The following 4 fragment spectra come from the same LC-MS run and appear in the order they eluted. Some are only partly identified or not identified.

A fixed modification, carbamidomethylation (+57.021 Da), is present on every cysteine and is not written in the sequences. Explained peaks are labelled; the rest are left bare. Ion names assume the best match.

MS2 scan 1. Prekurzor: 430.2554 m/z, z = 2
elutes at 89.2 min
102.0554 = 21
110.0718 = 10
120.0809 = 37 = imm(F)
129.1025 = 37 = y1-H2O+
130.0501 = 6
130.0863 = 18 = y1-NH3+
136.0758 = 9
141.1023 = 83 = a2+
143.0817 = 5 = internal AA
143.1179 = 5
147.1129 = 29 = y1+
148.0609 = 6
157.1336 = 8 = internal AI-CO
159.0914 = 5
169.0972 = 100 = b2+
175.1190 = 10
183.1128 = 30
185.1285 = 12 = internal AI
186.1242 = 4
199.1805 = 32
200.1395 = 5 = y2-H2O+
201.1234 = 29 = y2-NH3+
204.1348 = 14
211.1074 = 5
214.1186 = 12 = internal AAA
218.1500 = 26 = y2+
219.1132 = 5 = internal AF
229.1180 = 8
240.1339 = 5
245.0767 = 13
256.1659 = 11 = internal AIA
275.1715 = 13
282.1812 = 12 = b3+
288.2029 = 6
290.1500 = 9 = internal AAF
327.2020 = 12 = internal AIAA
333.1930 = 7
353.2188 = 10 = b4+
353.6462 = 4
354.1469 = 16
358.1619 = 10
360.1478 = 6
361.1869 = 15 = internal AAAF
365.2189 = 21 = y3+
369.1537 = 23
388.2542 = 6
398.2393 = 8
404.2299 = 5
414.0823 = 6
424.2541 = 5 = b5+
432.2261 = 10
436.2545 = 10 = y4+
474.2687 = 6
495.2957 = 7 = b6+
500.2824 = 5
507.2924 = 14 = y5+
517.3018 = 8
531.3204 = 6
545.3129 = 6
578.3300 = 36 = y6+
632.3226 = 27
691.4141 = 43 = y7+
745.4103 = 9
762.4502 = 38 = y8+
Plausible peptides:
#1 PAIAAAFAK | very strong
Bonds covered: 8 of 8; Protein's organism: Homo sapiens

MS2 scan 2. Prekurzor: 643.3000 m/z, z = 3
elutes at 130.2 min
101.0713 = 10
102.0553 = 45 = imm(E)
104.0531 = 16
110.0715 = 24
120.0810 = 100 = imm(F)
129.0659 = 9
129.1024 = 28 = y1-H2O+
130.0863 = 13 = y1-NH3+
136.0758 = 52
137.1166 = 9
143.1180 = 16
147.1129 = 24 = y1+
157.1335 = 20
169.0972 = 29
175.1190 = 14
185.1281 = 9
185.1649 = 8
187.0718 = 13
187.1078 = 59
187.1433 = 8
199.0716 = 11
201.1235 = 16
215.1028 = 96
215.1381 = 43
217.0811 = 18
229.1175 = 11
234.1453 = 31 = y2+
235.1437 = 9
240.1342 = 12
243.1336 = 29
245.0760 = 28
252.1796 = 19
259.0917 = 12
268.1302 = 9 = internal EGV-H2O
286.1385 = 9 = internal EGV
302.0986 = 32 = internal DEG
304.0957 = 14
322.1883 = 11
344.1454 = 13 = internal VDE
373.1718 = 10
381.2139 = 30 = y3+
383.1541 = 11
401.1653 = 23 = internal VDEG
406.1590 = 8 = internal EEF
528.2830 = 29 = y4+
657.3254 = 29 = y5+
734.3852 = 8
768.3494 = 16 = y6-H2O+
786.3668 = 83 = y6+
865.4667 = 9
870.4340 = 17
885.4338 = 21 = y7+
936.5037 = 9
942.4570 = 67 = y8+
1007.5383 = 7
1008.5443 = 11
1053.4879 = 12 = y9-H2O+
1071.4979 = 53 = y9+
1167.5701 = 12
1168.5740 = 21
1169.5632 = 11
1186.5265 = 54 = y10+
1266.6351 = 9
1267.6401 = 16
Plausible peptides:
#1 (carb)-N(deam)GLSARVDEGVEEFFSK | moderate
#2 (carb)-NGLSARVDEGVEEFFSK picked at isotope +1 | very weak
#3 (carb)-NGLSAR(cit)VDEGVEEFFSK | very weak
Protein's organism: Homo sapiens

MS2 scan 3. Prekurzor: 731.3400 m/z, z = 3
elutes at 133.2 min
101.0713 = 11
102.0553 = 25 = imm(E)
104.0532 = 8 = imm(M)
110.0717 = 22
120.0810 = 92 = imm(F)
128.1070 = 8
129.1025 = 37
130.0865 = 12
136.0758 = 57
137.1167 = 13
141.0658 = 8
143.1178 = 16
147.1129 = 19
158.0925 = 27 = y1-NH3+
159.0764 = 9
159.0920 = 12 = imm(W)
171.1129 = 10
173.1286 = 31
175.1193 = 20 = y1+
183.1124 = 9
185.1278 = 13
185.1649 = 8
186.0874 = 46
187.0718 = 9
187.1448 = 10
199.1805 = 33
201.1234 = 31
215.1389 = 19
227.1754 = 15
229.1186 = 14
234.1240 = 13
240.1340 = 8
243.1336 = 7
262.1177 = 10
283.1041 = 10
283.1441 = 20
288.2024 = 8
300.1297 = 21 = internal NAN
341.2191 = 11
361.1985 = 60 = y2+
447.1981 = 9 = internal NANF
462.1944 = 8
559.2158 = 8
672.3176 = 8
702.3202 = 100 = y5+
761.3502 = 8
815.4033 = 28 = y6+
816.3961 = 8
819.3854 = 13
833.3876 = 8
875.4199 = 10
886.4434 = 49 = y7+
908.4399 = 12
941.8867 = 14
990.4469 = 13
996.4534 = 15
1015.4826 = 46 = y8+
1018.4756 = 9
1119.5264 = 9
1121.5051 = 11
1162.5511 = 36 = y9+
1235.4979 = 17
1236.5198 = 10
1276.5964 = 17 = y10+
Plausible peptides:
#1 VSGMAERNANFEALPEDWR | strong
Bonds covered: 8 of 18; Protein's organism: Homo sapiens

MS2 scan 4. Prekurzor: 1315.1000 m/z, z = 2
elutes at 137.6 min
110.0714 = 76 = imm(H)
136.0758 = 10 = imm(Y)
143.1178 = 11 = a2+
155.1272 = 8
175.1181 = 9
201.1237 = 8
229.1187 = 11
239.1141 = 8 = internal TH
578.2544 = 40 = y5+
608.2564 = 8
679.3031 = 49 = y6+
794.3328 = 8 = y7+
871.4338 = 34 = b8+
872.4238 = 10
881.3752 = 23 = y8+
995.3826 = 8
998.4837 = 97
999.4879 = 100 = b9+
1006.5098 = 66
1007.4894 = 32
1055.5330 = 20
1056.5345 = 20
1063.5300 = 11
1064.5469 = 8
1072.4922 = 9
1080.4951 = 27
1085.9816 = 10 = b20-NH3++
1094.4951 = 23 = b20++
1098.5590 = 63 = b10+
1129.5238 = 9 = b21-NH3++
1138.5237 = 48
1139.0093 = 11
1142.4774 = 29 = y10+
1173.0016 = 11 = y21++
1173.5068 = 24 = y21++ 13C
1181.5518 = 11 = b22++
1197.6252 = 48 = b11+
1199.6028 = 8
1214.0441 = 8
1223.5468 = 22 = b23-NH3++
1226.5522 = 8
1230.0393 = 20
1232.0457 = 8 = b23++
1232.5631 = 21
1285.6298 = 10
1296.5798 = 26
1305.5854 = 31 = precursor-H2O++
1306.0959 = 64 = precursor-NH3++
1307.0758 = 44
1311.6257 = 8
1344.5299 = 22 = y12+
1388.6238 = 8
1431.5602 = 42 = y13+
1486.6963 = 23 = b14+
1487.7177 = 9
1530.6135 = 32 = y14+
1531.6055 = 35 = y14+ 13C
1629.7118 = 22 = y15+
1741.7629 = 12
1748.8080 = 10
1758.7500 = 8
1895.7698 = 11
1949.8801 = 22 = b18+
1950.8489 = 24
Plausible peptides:
#1 GILGYTEHQVVSSDFNSDTHSSTF picked at isotope +1 | strong
Bonds covered: 14 of 23; Protein's organism: Homo sapiens

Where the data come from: Organism of origin: Homo sapiens. Sample conditions: material: formalin-fixed paraffin-embedded tumor tissue; clinical group: diffuse large B-cell lymphoma; mixed: patient tumor and super-SILAC cell line standard; extract: tryptic peptides, strong anion exchange fractionation. These are HCD spectra.